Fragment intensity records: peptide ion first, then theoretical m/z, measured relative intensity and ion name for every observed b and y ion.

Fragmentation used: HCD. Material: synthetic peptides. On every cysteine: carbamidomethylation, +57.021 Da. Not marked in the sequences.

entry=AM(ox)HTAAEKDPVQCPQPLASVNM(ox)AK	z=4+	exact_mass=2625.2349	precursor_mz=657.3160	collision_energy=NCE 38
#m/z I annotation
147.1128 12 y(1)
218.1499 10 y(2)
219.0798 9 b(2)
356.1387 19 b(3)
365.1853 22 y(3)
432.5398 10 b(12)^3
457.1864 24 b(4)
473.7549 18 y(9)^2
479.2282 48 y(4)
485.8834 10 b(13)^3
486.2162 22 b(9)^2
528.2235 18 b(5)
534.7426 20 b(10)^2
578.2966 19 y(5)
584.2768 44 b(11)^2
593.2714 5 b(16)^3
599.2606 25 b(6)
648.3061 45 b(12)^2
665.3287 55 y(6)
666.3259 18 y(12)^2
728.3032 70 b(7)
728.3214 70 b(13)^2
736.3658 100 y(7)
776.8478 3 b(14)^2
840.8771 10 b(15)^2
849.4499 20 y(8)
852.4066 3 y(23)^3
856.3982 6 b(8)
946.5026 48 y(9)
971.4251 17 b(9)
1068.4779 4 b(10)
1167.5463 8 b(11)
1295.6049 6 b(12)
END

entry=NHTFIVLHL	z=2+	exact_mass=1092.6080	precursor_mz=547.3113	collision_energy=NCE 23
#m/z I annotation
132.1019 9 y(1)
252.1091 100 b(2)
269.1608 55 y(2)
353.1568 23 b(3)
382.2449 16 y(3)
481.3133 12 y(4)
481.7640 99 b(8)^2
490.2898 26 y(8)^2
500.2252 9 b(4)
594.3973 12 y(5)
613.3093 12 b(5)
712.3777 25 b(6)
741.4658 36 y(6)
825.4617 55 b(7)
842.5134 98 y(7)
962.5207 2 b(8)
END

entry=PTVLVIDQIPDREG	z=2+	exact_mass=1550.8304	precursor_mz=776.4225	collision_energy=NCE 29
#m/z I annotation
199.1077 32 b(2)
298.1761 68 b(3)
361.1830 18 y(3)
411.2602 77 b(4)
476.2100 2 y(4)
510.3286 46 b(5)
573.2627 89 y(5)
623.4127 12 b(6)
674.3852 1 b(12)^2
677.3723 1 y(12)^2
686.3468 19 y(6)
738.4396 8 b(7)
738.9065 2 b(13)^2
814.4053 37 y(7)
866.4982 9 b(8)
929.4323 57 y(8)
979.5823 9 b(9)
1042.5164 100 y(9)
1141.5848 65 y(10)
1254.6688 41 y(11)
1353.7373 19 y(12)
1454.7849 8 y(13)
END

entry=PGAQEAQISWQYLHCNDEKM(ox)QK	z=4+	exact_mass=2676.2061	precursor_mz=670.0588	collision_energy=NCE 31
#m/z I annotation
147.1128 10 y(1)
155.0815 9 b(2)
226.1186 13 b(3)
275.1714 8 y(2)
275.6545 2 y(4)^2
340.1758 6 y(5)^2
354.1772 39 b(4)
402.5061 2 y(9)^3
422.2068 14 y(3)
483.2198 58 b(5)
494.5552 2 y(11)^3
534.7261 6 y(8)^2
537.2415 9 y(12)^3
550.3018 8 y(4)
554.2569 49 b(6)
599.2679 11 y(13)^3
603.2555 28 y(9)^2
628.2786 10 y(14)^3
659.7975 21 y(10)^2
679.3444 11 y(5)
682.3155 100 b(7)
741.3292 40 y(11)^2
794.3713 4 y(6)
795.3995 24 b(8)
805.3585 39 y(12)^2
882.4316 15 b(9)
898.3982 47 y(13)^2
908.4142 5 y(7)
941.9142 63 y(14)^2
942.4283 59 b(16)^2
998.4562 17 y(15)^2
999.9418 3 b(17)^2
1062.4855 2 y(16)^2
1068.4448 10 y(8)
1205.5038 10 y(9)
1318.5879 4 y(10)
1481.6511 2 y(11)
END

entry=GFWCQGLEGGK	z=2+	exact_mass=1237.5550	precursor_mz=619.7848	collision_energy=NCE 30
#m/z I annotation
147.1128 20 y(1)
204.1343 7 y(2)
205.0972 15 b(2)
261.1557 35 y(3)
390.1983 20 y(4)
391.1765 15 b(3)
424.7002 2 y(8)^2
503.2824 12 y(5)
517.7398 27 y(9)^2
551.2071 3 b(4)
560.3038 50 y(6)
591.2740 3 y(10)^2
688.3624 45 y(7)
848.3931 100 y(8)
1034.4724 40 y(9)
END

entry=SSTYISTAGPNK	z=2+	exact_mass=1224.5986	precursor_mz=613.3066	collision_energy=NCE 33
#m/z I annotation
147.1128 2 y(1)
175.0713 7 b(2)
261.1557 3 y(2)
276.1190 7 b(3)
358.2085 17 y(3)
394.2191 1 y(8)^2
415.2299 33 y(4)
439.1823 7 b(4)
475.7507 1 y(9)^2
486.2671 18 y(5)
552.2664 3 b(5)
587.3148 18 y(6)
639.2985 2 b(6)
674.3468 100 y(7)
787.4308 70 y(8)
950.4942 35 y(9)
1051.5419 13 y(10)
1138.5739 1 y(11)
END

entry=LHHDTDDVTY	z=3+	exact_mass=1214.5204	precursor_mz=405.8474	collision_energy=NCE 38
#m/z I annotation
182.0812 100 y(1)
251.1503 32 b(2)
252.1217 4 b(4)^2
283.1288 10 y(2)
302.6455 7 b(5)^2
360.1590 18 b(6)^2
388.2092 23 b(3)
417.6725 21 b(7)^2
503.2361 13 b(4)
604.2838 4 b(5)
719.3107 11 b(6)
834.3376 30 b(7)
END

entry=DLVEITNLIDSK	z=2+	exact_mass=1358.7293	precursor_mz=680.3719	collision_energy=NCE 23
#m/z I annotation
147.1128 19 y(1)
229.1183 100 b(2)
234.1448 11 y(2)
328.1867 36 b(3)
349.1718 19 y(3)
457.2293 37 b(4)
462.2558 11 y(4)
566.3164 32 y(10)^2
570.3134 14 b(5)
575.3399 5 y(5)
671.3610 55 b(6)
689.3828 18 y(6)
790.4305 60 y(7)
903.5146 48 y(8)
1032.5571 62 y(9)
1131.6256 20 y(10)
END

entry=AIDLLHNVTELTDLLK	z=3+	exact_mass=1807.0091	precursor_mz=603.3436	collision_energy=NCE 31
#m/z I annotation
147.1128 6 y(1)
185.1284 47 b(2)
260.1969 6 y(2)
300.1554 11 b(3)
373.2809 7 y(3)
413.2395 6 b(4)
589.3555 10 y(5)
641.8537 24 y(11)^2
698.3958 14 y(12)^2
702.4396 13 y(6)
754.9377 8 y(13)^2
812.4512 100 y(14)^2
831.4822 17 y(7)
868.9933 8 y(15)^2
876.4938 8 b(8)
932.5299 18 y(8)
1145.6412 9 y(10)
END

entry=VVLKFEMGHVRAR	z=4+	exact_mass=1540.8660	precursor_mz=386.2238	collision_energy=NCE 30
#m/z I annotation
175.1190 5 y(1)
199.1441 4 b(2)
213.4664 1 y(5)^3
246.1561 1 y(2)
251.1664 1 y(4)^2
319.6959 1 y(5)^2
348.2066 5 y(6)^2
402.2572 1 y(3)
410.8890 14 y(10)^3
413.7269 17 y(7)^2
448.5837 6 y(11)^3
478.2482 18 y(8)^2
481.6065 3 y(12)^3
501.3256 1 y(4)
551.7823 100 y(9)^2
587.3915 1 b(5)
615.8298 35 y(10)^2
638.3845 1 y(5)
672.3719 6 y(11)^2
695.4059 1 y(6)
826.4465 1 y(7)
955.4891 1 y(8)
END

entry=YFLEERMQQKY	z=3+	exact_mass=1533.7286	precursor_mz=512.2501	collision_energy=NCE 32
#m/z I annotation
182.0812 69 y(1)
310.1761 34 y(2)
311.1390 23 b(2)
491.7424 15 y(7)^2
556.2637 27 y(8)^2
612.8057 100 y(9)^2
686.3399 52 y(10)^2
853.4349 4 y(6)
982.4775 11 y(7)
1111.5200 10 y(8)
END